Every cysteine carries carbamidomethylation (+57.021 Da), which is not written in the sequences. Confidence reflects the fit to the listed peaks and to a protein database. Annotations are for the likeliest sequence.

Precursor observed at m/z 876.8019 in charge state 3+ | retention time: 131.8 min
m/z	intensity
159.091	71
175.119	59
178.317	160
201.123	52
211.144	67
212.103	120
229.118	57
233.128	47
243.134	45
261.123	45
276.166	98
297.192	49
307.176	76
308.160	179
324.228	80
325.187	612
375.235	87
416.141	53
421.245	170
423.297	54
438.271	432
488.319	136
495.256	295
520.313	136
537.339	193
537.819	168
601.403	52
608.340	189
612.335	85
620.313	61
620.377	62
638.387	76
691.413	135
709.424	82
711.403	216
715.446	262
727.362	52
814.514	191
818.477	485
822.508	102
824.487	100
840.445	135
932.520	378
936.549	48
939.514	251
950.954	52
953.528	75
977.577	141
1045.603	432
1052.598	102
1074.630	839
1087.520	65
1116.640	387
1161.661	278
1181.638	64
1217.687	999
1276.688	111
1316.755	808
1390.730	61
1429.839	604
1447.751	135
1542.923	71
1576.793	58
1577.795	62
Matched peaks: 175.12 y1 +R; 276.17 y2 +T; 375.24 y3 +V; 488.32 y4 +L; 601.40 y5 +I; 715.45 y6 +N; 814.51 y7 +V; 977.58 y8 +Y; 1074.63 y9 +P; 537.82 y9^2; 1161.66 y10 +S; 1276.69 y11 +D; 1390.73 y12 +N; 1447.75 y13 +G; 1576.79 y14 +E; 229.12 b2 +LD; 727.36 b7; 840.45 b8 +L; 939.51 b9 +V; 1052.60 b10 +I; 1181.64 b11 +E; 308.16 b3-18; 201.12 a2; 416.14 int(EGND); 612.34 int(PSKDAL); 1577.80 y14 13C
Possible identities:
1. LDPSKDALVIEGNDSPYVNILVTR | 99%
Modified residues: none
Theoretical neutral mass: 2627.3806 Da
Error: +1.2 ppm
Bond coverage: 18 of 23
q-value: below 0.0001
Neutral mass: 2627.384 Da

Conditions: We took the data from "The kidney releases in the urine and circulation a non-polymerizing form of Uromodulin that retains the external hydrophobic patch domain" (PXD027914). Sample conditions: organism: Homo sapiens; method: Orbitrap Fusion Lumos, trypsin digest, EThcD. Enzyme: trypsin. Fragmentation was carried out by HCD.